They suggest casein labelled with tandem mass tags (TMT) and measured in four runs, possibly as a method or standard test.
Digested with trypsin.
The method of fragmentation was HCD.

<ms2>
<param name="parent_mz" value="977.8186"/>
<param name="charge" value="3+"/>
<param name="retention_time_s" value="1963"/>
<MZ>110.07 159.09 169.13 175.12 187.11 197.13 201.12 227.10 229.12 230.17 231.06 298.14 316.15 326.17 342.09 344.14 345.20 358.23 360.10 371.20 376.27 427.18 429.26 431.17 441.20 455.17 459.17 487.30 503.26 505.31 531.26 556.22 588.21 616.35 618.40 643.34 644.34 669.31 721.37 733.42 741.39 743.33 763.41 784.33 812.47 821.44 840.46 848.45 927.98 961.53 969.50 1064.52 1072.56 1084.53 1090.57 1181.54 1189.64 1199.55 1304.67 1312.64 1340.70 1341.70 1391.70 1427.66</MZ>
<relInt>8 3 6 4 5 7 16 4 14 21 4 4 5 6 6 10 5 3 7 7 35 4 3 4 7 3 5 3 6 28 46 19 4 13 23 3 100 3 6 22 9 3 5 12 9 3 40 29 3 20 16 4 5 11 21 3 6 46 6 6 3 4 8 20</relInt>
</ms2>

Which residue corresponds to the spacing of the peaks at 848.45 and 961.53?
For a gap of 113.08, the match is leucine or isoleucine (L/I), with residue mass 113.08.

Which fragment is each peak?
{"169.13": "internal-PV-28", "197.13": "internal-PV", "201.12": "internal-LS", "229.12": "internal-VE", "230.17": "cleaved tag", "231.06": "internal-DD", "298.14": "internal-DLS-18", "316.15": "internal-DLS", "326.17": "internal-PVE", "342.09": "internal-EDD-18", "344.14": "internal-VED", "345.20": "b1", "360.10": "internal-EDD", "376.27": "y1", "431.17": "internal-DLSD", "441.20": "internal-PVED", "459.17": "internal-VEDD", "487.30": "y2-18", "503.26": "a3", "505.31": "y2", "531.26": "b3", "556.22": "internal-PVEDD", "616.35": "a4", "618.40": "y3", "644.34": "b4", "669.31": "internal-PVEDDI", "733.42": "y4", "741.39": "b5", "812.47": "a6", "840.46": "b6", "848.45": "y5", "961.53": "y6", "969.50": "b7", "1072.56": "y7-18", "1084.53": "b8", "1090.57": "y7", "1181.54": "b9-18", "1189.64": "y8", "1199.55": "b9", "1304.67": "y9", "1312.64": "b10", "1391.70": "y10", "1427.66": "b11"}

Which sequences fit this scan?
[+229.1629]-DGELPVEDDIDLSDVELDDLEK[+229.1629]
Est. probability: 99%

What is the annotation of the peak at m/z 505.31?
m/z 505.31 represents y2, namely the last 2 residues (EK), charge 1+.

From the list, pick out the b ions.
b1, b3, b4, b5, b6, b7, b8, b9, b10 and b11.

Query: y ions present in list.
y1, y2, y3, y4, y5, y6, y7, y8, y9 and y10.